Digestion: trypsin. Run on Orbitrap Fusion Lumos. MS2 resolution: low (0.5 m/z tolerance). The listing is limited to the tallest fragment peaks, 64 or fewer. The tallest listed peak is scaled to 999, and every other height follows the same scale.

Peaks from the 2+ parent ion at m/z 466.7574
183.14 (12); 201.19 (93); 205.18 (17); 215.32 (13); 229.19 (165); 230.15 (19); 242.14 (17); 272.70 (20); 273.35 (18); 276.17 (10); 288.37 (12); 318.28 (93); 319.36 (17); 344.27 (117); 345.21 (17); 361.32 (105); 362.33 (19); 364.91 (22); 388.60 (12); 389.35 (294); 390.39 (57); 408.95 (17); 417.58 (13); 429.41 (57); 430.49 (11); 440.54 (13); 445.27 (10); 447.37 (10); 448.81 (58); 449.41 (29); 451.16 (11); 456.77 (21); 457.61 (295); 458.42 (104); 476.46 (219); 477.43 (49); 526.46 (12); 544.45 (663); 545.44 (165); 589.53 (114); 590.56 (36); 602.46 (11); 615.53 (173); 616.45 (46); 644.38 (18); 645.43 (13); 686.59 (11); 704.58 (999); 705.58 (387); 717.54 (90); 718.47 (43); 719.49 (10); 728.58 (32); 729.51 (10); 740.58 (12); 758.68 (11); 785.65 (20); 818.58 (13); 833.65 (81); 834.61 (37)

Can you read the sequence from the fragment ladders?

Precursor m/z = 466.7574, charge = 2+, neutral mass = 931.500 Da.

From the C-terminus, the y series, with water plus one proton (19.018) as its origin:
y(n) 389.35: +370.33 = a gap of unknown composition
y(n) 476.46: +87.11 = S
y(n) 589.53: +113.07 = L/I
y(n) 704.58: +115.05 = D
y(n) 833.65: +129.07 = E
MH+ minus the last y ion: 98.86 = V

Reading from the N-terminal end, the b series starts at a proton (1.007):
b2 229.19: +228.18 = maybe D + L/I, or E + V, or M + P, or N + N; order not shown
b3 344.27: +115.08 = D
b5 544.45: +200.18 = maybe A + E, or C + P, or L/I + S, or T + V; order not shown
MH+ less water exceeds the last b ion by 370.05, corresponding to a gap of unknown composition

Together the steps give VEDLS[370.33], with each open stretch written as its mass. L is written for L/I.

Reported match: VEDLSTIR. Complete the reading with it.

TIR weighs 370.233, for the gap of 370.33.
Whole peptide: calculated 931.497 Da, measured 931.500.

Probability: 99%
Peak assignments: {"y6+": 704.58, "b5+": 544.45, "y6+ isotope": 705.58, "y3+": 389.35, "y4+": 476.46, "b5+ isotope": 545.44, "b2+": 229.19, "b3+": 344.27, "y5+": 589.53, "a2+": 201.19, "y7+": 833.65, "a4+": 429.41, "y3+ isotope": 390.39, "y4+ isotope": 477.43, "y7+ isotope": 834.61, "y5+ isotope": 590.56}